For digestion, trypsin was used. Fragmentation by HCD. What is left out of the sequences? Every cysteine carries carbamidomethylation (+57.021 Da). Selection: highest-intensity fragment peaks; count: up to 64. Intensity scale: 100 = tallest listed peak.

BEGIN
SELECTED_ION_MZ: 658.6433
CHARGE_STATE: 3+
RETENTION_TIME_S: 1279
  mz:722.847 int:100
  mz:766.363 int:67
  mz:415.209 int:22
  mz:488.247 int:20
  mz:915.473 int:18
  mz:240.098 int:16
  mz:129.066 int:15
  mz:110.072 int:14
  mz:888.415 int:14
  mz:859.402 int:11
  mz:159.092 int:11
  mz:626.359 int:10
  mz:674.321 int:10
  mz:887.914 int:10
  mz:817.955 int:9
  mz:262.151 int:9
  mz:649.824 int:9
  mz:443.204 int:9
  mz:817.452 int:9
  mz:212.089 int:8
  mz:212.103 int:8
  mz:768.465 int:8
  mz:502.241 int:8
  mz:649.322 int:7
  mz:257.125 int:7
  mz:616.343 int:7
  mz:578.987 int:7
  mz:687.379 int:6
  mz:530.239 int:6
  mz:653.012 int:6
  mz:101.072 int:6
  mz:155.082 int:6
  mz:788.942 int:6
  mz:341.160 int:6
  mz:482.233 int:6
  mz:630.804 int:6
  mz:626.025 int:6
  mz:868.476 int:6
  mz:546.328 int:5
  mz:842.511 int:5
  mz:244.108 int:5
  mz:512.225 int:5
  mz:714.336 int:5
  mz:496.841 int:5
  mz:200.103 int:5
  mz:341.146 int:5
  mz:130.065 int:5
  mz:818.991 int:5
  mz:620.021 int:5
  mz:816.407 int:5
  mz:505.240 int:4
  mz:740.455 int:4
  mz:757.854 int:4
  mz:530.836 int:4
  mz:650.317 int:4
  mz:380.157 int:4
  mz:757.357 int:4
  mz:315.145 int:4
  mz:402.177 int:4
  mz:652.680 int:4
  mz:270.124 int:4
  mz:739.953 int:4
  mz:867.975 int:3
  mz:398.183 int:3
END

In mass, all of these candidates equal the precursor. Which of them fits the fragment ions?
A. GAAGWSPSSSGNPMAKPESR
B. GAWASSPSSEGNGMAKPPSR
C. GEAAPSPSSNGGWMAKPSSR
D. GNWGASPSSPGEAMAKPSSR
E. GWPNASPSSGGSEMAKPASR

A, which is GAAGWSPSSSGNPMAKPESR. Matched fragment ions of the b and y series: 16 for A, 3 for B, 1 for C, 1 for D and 3 for E.

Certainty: 99%
Ions assigned:
101.072 a2
129.066 b2
159.092 imm W
200.103 b3
212.103 int(NP)
244.108 int(GW)
257.125 b4
262.151 y2
315.145 int(AGW)
402.177 int(AGWS)
415.209 a5
443.204 b5
488.247 y4
502.241 a6
512.225 b6-H2O
530.239 b6
616.343 y5
630.804 y12++
674.321 y13++
687.379 y6
714.336 y14-NH3++
722.847 y14++
757.357 y15-H2O++
757.854 y15-NH3++
766.363 y15++
859.402 y16++
887.914 y17++
888.415 y17++ 13C
915.473 y8